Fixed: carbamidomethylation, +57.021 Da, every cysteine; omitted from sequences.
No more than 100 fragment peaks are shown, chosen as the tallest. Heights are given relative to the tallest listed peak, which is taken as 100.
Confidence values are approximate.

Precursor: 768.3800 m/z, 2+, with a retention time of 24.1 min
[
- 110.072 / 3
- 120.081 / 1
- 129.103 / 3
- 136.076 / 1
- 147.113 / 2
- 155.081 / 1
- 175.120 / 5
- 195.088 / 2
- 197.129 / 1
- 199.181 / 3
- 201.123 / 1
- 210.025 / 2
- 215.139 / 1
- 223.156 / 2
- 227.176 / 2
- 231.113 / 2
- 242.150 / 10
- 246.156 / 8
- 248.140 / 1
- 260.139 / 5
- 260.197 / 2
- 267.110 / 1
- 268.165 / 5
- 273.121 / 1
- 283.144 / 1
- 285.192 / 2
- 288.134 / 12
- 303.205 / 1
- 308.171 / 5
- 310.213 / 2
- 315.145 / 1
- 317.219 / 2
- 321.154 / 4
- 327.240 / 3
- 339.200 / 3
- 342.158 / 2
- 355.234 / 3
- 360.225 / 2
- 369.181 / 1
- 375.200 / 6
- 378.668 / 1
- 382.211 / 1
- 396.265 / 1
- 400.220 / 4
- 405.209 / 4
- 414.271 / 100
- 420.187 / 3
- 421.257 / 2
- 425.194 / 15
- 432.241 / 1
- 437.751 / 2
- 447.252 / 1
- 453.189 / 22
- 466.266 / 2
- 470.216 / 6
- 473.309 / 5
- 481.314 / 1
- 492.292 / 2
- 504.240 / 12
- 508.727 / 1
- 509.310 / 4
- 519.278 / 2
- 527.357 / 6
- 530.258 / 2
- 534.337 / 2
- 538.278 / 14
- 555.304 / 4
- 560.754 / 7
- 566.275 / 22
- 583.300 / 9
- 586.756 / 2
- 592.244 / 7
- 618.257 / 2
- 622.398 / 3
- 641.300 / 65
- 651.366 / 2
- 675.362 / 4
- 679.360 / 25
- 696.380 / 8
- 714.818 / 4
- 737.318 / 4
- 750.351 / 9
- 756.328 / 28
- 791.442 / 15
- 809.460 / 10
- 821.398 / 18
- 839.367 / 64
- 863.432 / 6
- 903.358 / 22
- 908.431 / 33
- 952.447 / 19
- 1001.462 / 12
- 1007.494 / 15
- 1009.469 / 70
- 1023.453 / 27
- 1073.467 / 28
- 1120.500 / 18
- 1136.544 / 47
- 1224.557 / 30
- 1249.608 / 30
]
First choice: KGVDICGMSDLGGVK, probability 0.90
Mods: only the fixed ones; Calculated monoisotopic mass: 1534.7483 Da; Mass error: -1.9 ppm; Intensity explained: 11%; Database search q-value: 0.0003; From protein: Uncharacterized protein (PPAR00522_LOCUS3456, A0A7S0UNC4); Residues: 17-31; Neutral mass: 1534.745 Da; Order not fixed by the main ion series: K1-V3, G7-M8, S9-D10, G13-V14
Peak annotations: 1136.544 [y11], 1023.453 [y10], 863.432 [y9], 473.309 [y5], 268.165 [b3-NH3], 675.362 [y7], 400.220 [b4], 129.103 [y1-H2O], 147.113 [y1], 360.225 [y4], 285.192 [b3], 303.205 [y3], 382.211 [b4-H2O]
Looks chimeric with: QFGHIILTTSQGIM(ox)DHEEAR (3+), giving 175.120 [y1], 246.156 [y2], 375.200 [y3], 470.216 [b4], 504.240 [y4], 583.300 [b5], 641.300 [y5], 696.380 [b6], 756.328 [y6], 903.358 [y7], 1073.467 [y9]

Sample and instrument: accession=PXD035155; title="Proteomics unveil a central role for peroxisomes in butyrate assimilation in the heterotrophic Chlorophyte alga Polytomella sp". Organism(s): Polytomella sp. SAG 198.80. Sample details: strain: SAG 198.80; material: cells; medium: HBP medium with butyrate (1 gC/L); time: exponential growth phase. Enzyme: trypsin. Analysis was carried out on Q Exactive HF.